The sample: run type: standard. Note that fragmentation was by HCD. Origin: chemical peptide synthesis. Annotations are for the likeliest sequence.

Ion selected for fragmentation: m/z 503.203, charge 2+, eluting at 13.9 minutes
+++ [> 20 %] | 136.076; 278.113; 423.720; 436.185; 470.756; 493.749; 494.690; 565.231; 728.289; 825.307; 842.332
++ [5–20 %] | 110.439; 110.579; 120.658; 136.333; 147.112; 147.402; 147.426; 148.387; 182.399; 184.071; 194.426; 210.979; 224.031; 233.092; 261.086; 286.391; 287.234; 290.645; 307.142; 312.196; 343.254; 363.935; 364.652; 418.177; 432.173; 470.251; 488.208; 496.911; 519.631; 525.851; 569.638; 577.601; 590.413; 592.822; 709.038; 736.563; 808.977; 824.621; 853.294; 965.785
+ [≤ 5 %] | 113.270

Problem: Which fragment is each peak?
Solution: 147.112: y1, 307.142: y2, 436.185: y3, 565.231: y4, 728.289: y5, 364.652: y5^2, 842.332: y6, 278.113: b2, 418.177: y3-18, 825.307: y6-17, 261.086: b2-17, 494.690: precursor-17^2, 136.076: immonium Y

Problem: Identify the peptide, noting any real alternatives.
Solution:
1. YNYEEC(cam)K (prob. 99%)

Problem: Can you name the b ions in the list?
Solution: b2.

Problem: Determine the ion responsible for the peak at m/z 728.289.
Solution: m/z 728.289 is due to y5, that is, the last 5 residues (YEECK), charge 1+.

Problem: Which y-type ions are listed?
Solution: y1, y2, y3, y4, y5 and y6.